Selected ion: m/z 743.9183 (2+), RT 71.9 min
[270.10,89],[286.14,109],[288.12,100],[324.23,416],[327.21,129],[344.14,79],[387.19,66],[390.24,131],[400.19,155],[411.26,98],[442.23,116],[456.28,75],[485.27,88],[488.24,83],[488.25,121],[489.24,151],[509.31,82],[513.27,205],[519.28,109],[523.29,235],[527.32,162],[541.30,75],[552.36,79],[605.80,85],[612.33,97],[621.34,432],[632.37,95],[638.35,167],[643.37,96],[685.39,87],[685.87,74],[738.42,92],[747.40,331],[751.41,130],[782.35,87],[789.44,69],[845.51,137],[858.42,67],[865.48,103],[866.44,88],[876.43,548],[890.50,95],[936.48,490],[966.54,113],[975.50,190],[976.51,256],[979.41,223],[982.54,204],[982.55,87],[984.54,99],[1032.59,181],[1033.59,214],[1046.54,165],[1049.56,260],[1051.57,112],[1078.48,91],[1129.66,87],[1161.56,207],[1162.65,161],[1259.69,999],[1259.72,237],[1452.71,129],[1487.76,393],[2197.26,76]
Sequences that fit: {"VQPLLANEVQTFK": "99%"}
Chemical formula: C68H111N17O20; Calculated monoisotopic mass: 1485.8191 Da; Precursor mass error: +2.0 ppm; Explained intensity: 33%; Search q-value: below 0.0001; Source protein: Endocytosis protein end4 (end4, Q9P6L5); Taxon: Schizosaccharomyces pombe; Order not shown by the fragments: V1-Q2, A6-N7, Q10-K13
Fragment matches: PLL internal 324.23 | y4 523.29 | y11-H2O(2+) 621.34 | PLLANE internal 638.35 | y12-H2O(2+) 685.39 | y12-NH3(2+) 685.87 | y6 751.41 | b8 865.48 | y8 936.48 | y9 1049.56 | y10 1162.65 | y11 1259.69

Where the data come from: Species: Schizosaccharomyces pombe 927. Conditions of this sample: material: mitochondria; extract: anti-cMyc immunoprecipitate. Digestion enzyme: trypsin. The instrument used was timsTOF Pro.